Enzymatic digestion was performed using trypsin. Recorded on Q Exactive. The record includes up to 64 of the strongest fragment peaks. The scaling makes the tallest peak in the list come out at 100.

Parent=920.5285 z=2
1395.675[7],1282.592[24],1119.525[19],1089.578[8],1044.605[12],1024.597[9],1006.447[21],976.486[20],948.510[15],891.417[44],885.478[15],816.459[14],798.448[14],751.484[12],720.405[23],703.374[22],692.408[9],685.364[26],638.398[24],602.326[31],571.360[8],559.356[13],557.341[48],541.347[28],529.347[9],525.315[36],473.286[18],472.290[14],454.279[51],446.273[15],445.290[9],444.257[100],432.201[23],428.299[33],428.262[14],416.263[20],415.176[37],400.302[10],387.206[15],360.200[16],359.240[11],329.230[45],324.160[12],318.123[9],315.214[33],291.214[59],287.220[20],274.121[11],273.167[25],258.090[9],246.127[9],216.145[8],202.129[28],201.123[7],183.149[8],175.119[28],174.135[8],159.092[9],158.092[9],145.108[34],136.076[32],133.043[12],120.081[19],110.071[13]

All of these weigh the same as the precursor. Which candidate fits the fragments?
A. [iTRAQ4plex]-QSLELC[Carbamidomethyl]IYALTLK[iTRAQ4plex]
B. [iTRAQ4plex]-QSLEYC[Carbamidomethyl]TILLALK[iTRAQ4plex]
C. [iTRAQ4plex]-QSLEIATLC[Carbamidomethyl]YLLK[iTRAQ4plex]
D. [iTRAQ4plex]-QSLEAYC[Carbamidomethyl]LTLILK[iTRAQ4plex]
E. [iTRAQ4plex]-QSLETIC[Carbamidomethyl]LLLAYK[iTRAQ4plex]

Pick E, [iTRAQ4plex]-QSLETIC[Carbamidomethyl]LLLAYK[iTRAQ4plex].

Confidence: 99%
Annotated peaks: 291.214 is y1, 454.279 is y2, 525.315 is y3, 638.398 is y4, 751.484 is y5, 1024.597 is y7, 273.167 is b1, 360.200 is b2, 473.286 is b3, 602.326 is b4, 703.374 is b5, 816.459 is b6, 976.486 is b7, 1089.578 is b8, 685.364 is b5-H2O, 798.448 is b6-H2O, 445.290 is a3, 387.206 is int IC[Carbamidomethyl]L, 133.043 is imm(C(cam)), 136.076 is imm(Y), 145.108 is whole tag